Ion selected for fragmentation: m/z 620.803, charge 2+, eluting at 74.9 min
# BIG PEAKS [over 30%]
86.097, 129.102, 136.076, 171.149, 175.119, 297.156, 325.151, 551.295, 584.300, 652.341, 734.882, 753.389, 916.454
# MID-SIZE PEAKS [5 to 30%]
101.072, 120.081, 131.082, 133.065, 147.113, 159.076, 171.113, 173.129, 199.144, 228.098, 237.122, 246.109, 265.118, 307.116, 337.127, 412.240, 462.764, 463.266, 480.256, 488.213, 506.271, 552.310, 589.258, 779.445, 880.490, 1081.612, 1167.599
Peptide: [Gln->pyro-Glu]-QGGVYTTASAFR
Confidence: very high
Mods: cyclisation to pyroglutamate on the N-terminus | Calculated monoisotopic mass: 1239.5884 Da | Explained intensity: 49% | Backbone bonds with an ion: 6 of 11 | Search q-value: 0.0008 | Stretches of unproven order: Q1-V4, S9-F11
Identified fragments: y1 175.119, y4 480.256, y5 551.295, y6 652.341, y7 753.389, y8 916.454, b4 325.151, b5 488.213, b6 589.258, a4 297.156, imm. Q 101.072, imm. F 120.081, imm. Y 136.076
Probably co-isolated: SASLTNLTYIR/2 at m/z 619.84, with b2 159.076, b3 246.109, y4 552.310, y6 779.445, y7 880.490

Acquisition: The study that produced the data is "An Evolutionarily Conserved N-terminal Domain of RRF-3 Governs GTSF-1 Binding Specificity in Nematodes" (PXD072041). Species in the dataset: Caenorhabditis briggsae and Pristionchus pacificus. Recorded for this sample: material: whole animals (gravid adults); genotype: wild type; treatment: IgG control (rabbit IgG); time: adult; extract: immunoprecipitation. Peptides were produced with trypsin as the protease. MS2 spectra: HCD, acquired on Q Exactive Plus.